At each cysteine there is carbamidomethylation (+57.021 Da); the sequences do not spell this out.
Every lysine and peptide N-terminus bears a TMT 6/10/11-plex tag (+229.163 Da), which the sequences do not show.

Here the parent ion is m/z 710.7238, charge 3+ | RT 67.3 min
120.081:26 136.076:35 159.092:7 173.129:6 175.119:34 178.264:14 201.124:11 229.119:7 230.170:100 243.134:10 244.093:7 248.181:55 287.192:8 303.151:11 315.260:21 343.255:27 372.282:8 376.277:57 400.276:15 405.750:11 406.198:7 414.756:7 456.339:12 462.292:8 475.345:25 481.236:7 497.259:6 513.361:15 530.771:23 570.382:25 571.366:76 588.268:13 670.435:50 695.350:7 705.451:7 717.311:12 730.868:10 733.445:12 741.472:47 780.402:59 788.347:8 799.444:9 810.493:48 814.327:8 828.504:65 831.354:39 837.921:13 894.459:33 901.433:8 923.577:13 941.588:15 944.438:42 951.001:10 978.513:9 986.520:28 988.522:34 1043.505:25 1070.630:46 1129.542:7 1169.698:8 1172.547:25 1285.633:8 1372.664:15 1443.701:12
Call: ILDVASLEVLNECNRR - firm
Chemical formula: C87[13C]4H157N26[15N]O29S
Monoisotopic mass: 2129.1466 Da
Matched intensity: 67%
Bonds covered: 11 of 15
Measured neutral mass: 2129.150 Da
Stretches of unproven order: L10-E12, C13-R15
Labelled peaks:
  175.119 y1 +R
  303.151 y4++ +CNR
  481.236 y7++ +LNE
  530.771 y8++ +V
  695.350 y11++ +SLE
  730.868 y12++ +A
  780.402 y13++ +V
  837.921 y14++ +D
  894.459 y15++ +L
  343.255 b1 +I
  456.339 b2 +L
  571.366 b3 +D
  670.435 b4 +V
  741.472 b5 +A
  828.504 b6 +S
  941.588 b7 +L
  1070.630 b8 +E
  1169.698 b9 +V
  588.268 y4-NH3
  717.311 y5-NH3
  831.354 y6-NH3
  944.438 y7-NH3
  1043.505 y8-NH3
  1172.547 y9-NH3
  1285.633 y10-NH3
  1372.664 y11-NH3
  1443.701 y12-NH3
  810.493 b6-H2O
  923.577 b7-H2O
  315.260 a1
  173.129 internal SL-CO
  201.124 internal SL
  229.119 internal LD
  243.134 internal LE
  244.093 internal NE
  230.170 whole tag

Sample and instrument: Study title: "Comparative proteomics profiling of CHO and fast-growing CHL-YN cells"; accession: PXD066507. This one is from Cricetulus griseus. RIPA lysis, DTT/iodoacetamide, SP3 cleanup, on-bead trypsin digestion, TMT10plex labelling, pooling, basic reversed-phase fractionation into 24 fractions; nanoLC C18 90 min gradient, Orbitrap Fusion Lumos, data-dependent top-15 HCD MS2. Conditions of this sample: tmt channels: CHO-K1-IgG cells, CHL-YN-IgG cells, lung tissue (triplicates); fraction: 12. Digested with trypsin. Note that the data were acquired on Orbitrap Fusion Lumos with HCD fragmentation.